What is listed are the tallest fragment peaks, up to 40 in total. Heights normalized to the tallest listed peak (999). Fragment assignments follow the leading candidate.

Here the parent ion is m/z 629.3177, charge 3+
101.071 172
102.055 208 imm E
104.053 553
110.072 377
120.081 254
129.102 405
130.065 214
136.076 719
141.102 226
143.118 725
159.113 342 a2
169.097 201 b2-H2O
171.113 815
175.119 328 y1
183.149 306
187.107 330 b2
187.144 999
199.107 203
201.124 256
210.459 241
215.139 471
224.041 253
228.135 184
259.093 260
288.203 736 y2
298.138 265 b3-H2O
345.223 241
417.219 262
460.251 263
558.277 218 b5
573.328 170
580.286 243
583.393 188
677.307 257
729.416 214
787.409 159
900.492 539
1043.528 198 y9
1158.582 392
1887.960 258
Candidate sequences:
- SVEELVADLDSVPEN[+0.9840]IR - strong, 85%
Formula: C80H132N20O32
Theoretical neutral mass: 1884.9317 Da
Precursor mass error: -0.2 ppm
Bond coverage: 5 of 16
Neutral mass: 1884.931 Da
Residues the ladder does not order: S1-V2, E3-L5, V6-D8, L9-N15

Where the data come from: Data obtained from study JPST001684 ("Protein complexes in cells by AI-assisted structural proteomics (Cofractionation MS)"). The biological source of the sample is Bacillus subtilis subsp. subtilis str. 168. The sample: strain: 168. Enzymatic digestion was performed using trypsin. Spectrometer: Q Exactive.